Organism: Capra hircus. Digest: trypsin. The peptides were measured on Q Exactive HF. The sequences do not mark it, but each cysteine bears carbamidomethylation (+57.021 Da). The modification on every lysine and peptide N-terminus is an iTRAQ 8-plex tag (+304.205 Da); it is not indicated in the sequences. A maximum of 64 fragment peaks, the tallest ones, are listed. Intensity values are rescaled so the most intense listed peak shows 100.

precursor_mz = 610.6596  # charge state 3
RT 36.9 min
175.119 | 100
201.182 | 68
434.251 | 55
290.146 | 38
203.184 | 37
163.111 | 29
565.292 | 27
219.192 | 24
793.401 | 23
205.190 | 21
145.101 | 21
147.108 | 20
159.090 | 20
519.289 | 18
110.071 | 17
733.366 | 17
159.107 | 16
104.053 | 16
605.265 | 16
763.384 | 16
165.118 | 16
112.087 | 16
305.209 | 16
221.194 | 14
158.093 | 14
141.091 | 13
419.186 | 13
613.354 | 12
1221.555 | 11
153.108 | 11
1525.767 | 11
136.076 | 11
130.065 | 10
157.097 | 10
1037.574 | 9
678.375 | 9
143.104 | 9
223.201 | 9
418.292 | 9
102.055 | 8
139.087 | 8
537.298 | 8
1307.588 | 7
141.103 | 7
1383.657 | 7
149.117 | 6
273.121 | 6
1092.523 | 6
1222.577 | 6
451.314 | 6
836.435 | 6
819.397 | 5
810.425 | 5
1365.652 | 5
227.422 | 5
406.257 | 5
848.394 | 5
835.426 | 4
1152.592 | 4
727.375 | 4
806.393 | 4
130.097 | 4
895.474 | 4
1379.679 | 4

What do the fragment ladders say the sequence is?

Precursor m/z 610.6596 at 3+ works out to 1828.957 Da neutral mass.

Reading from the C-terminal end, the y series starts at water plus a proton (19.018):
y1 175.119: +156.101 = R
y2 290.146: +115.027 = D
y3 419.186: +129.040 = E
y4 605.265: +186.079 = W
y5 1037.574: +432.309 = K(+304.21)
y6 1152.592: +115.018 = D
Step from the last y ion to MH+: 677.37 = unidentified residues

b series, N-terminal end first, starting from the mass of a proton (1.007):
b1 434.251: +433.244 = E with the terminal +304.21
b2 565.292: +131.041 = M
b3 678.375: +113.083 = L/I
b4 793.401: +115.026 = D

Sequence matched: EMIDKWEDR (theoretical mass 1828.960 Da). These steps cannot tell L from I.

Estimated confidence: near certain, 99%
Peaks accounted for: 175.12 = y1, 434.25 = b1, 290.15 = y2, 565.29 = b2, 793.40 = b4, 159.09 = immonium W, 519.29 = y5++, 104.05 = immonium M, 605.27 = y4, 112.09 = immonium R-NH3, 305.21 = tag ion, 158.09 = y1-NH3, 419.19 = y3, 613.35 = b5++, 1037.57 = y5, 678.38 = b3, 102.06 = immonium E, 537.30 = a2, 273.12 = y2-NH3, 406.26 = a1, 1152.59 = y6, 1379.68 = y8-NH3